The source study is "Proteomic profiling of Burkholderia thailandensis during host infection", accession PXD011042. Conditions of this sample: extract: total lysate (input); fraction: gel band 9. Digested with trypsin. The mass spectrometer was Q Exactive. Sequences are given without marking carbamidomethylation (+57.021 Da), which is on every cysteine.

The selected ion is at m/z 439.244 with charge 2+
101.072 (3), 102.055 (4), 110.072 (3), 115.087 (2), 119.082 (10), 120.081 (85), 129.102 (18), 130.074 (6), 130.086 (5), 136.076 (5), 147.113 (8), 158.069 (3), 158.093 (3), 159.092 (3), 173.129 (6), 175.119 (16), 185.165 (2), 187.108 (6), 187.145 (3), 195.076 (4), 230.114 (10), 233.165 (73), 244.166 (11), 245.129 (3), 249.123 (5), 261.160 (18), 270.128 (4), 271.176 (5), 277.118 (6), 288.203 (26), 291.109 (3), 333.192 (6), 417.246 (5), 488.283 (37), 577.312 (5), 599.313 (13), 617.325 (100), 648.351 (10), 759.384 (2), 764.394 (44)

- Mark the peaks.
  - 102.055: immonium E
- 120.081: immonium F
- 158.093: y1-NH3
- 175.119: y1
- 233.165: a2
- 249.123: int FE-CO
- 261.160: b2
- 271.176: y2-NH3
- 277.118: int FE
- 288.203: y2
- 417.246: y3
- 488.283: y4
- 599.313: y5-H2O
- 617.325: y5
- 764.394: y6

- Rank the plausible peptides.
  - LFEAELR (prob. 0.99)

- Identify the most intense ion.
  Ion: y5. m/z: 617.325. Corresponds to the last 5 residues (EAELR), charge 1+.

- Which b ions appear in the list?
  b2.

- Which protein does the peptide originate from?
  Peptide chain release factor 2 (prfB, A0AAW9D3C7, Burkholderia thailandensis), residues 178 to 184.